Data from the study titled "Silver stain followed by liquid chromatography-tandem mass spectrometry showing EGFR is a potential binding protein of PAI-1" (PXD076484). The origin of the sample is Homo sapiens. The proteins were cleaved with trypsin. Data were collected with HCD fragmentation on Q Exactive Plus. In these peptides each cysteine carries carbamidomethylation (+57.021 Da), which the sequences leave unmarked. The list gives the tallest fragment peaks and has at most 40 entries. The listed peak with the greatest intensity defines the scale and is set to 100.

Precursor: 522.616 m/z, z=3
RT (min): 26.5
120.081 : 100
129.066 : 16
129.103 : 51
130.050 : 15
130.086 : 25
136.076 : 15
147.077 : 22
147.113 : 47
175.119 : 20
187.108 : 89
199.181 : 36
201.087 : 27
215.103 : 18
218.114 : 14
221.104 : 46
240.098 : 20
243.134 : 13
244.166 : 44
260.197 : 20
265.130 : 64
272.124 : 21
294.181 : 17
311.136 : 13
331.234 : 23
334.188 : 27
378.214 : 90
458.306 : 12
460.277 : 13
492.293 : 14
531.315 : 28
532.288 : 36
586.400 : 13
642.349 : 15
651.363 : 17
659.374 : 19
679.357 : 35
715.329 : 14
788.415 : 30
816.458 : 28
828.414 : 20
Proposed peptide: (+26)-THLPGFVEQAEALK
How sure: 85%
Competing matches: -
Intensity explained: 56% | Backbone bonds with an ion: 11 of 13 | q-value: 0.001 | Protein match: Peroxiredoxin-5, mitochondrial (PRDX5, P30044) | Position in protein: 103-116 | Organism: Homo sapiens | Precursor neutral mass: 1564.826 Da | Residues the ladder does not order: T1-H2, P4-G5
Ion assignments: 120.08: imm(F); 129.10: y1-H2O; 130.09: y1-NH3; 147.11: y1; 201.09: int. AE; 260.20: y2; 265.13: b2; 272.12: int. AEA; 331.23: y3; 378.21: b3; 460.28: y4; 531.32: y5; 532.29: b5; 642.35: y6-NH3; 651.36: y12 2+; 659.37: y6; 679.36: b6; 788.42: y7